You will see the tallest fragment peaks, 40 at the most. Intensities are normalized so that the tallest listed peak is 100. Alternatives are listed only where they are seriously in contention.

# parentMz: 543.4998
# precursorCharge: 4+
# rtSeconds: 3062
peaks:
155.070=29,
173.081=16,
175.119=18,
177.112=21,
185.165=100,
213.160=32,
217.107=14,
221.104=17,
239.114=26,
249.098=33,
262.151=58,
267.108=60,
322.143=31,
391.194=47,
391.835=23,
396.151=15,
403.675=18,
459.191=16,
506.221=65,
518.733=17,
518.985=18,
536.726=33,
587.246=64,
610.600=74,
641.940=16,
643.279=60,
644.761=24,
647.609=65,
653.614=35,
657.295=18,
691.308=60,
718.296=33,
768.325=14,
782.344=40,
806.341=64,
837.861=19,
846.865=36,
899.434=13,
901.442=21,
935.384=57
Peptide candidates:
1. VLEHEKFDTHEYHN[+0.9840]ESR (prob. 99%)
Chemical formula: C94H135N27O33
Mass error: -0.7 ppm
Cleavages seen: 16 of 16
Residues the ladder does not order: none
Annotated peaks: {"y1": 175.119, "a2": 185.165, "b2": 213.160, "int(TH-18)": 221.104, "int(TH)": 239.114, "int(EH-18)": 249.098, "y2": 262.151, "int(EH)": 267.108, "y5(2+)": 322.143, "y3": 391.194, "y9(3+)": 391.835, "int(EHE)": 396.151, "y6(2+)": 403.675, "y7-18(2+)": 459.191, "y4": 506.221, "y16(4+)": 518.733, "y16(4+)+i": 518.985, "y8(2+)": 536.726, "y9(2+)": 587.246, "y14(3+)": 610.600, "y5": 643.279, "y10(2+)": 644.761, "y15(3+)": 653.614, "y16(3+)": 691.308, "y11(2+)": 718.296, "y12(2+)": 782.344, "y6": 806.341, "y13-18(2+)": 837.861, "y13(2+)": 846.865, "y7": 935.384}

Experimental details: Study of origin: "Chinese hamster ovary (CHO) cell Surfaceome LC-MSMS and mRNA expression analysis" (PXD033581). Taxonomy: Cricetulus griseus. Experimental condition: strain: CHO cells; material: cells; extract: cell surface capture N-glycopeptides (biotin hydrazide, streptavidin, PNGaseF release). Digestion: trypsin. For these measurements the instrument was Q Exactive HF-X.